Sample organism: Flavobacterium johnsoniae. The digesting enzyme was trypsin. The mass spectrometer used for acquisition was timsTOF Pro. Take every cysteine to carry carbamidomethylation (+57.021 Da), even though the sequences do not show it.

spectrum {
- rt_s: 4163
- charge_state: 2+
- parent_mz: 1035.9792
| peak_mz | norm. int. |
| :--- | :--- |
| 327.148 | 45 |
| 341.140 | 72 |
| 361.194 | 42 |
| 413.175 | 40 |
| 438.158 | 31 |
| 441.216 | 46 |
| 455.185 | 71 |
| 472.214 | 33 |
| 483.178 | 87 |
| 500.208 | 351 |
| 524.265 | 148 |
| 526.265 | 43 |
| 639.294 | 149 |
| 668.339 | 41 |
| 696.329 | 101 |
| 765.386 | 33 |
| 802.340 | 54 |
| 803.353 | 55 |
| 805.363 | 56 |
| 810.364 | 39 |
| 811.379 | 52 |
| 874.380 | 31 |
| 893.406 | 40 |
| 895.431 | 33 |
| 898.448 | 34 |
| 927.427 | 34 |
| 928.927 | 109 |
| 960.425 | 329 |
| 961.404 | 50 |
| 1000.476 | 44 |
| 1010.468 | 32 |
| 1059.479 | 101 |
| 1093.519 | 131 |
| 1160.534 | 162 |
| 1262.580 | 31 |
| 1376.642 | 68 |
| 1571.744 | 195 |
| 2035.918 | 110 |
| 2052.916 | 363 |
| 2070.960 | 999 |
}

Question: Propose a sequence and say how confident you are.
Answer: DVNGNPVNTTVSAYDYWR
Confidence: secure, 99%

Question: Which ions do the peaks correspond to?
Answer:
- 361.194: y2
- 472.214: a5
- 483.178: b5-NH3
- 500.208: b5
- 524.265: y3
- 639.294: y4
- 696.329: b7
- 802.340: y5
- 810.364: b8
- 893.406: b9-H2O
- 928.927: y16(2+)
- 960.425: y7
- 1059.479: y8
- 1093.519: b11-H2O
- 1160.534: y9
- 1571.744: y13

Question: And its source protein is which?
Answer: SusC/RagA family TonB-linked outer membrane protein (BKM63_18920, A0A1J7BQE2), residues 921 to 938; number of other genes with the same peptide: 1.

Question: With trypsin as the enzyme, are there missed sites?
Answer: Zero.

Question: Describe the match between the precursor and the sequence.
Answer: Calculated m/z: 1035.9794; error: -0.2 ppm.

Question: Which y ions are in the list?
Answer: y2, y3, y4, y5, y7, y8, y9, y13 and y16.